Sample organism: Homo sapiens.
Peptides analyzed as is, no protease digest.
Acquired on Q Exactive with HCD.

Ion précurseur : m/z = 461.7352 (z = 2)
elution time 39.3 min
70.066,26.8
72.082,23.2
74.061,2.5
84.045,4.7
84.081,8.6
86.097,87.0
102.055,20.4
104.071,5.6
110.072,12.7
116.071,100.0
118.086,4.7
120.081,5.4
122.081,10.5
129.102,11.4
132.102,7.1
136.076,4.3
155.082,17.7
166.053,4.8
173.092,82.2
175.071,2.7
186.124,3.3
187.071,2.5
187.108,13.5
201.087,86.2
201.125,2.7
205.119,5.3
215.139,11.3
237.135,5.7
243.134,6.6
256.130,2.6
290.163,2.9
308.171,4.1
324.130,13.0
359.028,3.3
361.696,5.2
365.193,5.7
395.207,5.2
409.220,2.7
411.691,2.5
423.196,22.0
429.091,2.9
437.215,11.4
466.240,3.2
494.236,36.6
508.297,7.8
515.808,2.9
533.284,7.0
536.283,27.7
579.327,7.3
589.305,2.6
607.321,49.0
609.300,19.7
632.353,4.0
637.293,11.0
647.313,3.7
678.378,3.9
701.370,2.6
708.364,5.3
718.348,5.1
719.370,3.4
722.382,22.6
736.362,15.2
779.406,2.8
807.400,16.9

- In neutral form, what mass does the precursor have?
  First m/z − 1.00728, then × 2: 921.456 Da.

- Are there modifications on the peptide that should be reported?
  Modifications to report: none.

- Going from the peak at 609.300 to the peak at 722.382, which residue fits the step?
  For a gap of 113.082, the match is leucine or isoleucine (L/I), with residue mass 113.084.

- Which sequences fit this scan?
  {"AEIGEHVAP": "99%"}

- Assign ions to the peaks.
  116.071 [y1], 187.108 [y2], 609.300 [y6], 722.382 [y7], 361.696 [y7²⁺], 201.087 [b2], 637.293 [b6], 736.362 [b7], 807.400 [b8], 718.348 [b7-H2O], 173.092 [a2], 708.364 [a7], 779.406 [a8], 187.071 [internal-GE], 215.139 [internal-EI-CO], 237.135 [internal-HV], 243.134 [internal-EI], 308.171 [internal-HVA], 324.130 [internal-GEH], 423.196 [internal-GEHV], 437.215 [internal-IGEH], 70.066 [Imm-P], 72.082 [Imm-V], 84.045 [Imm-E-H2O], 86.097 [Imm-L/I], 102.055 [Imm-E], 110.072 [Imm-H]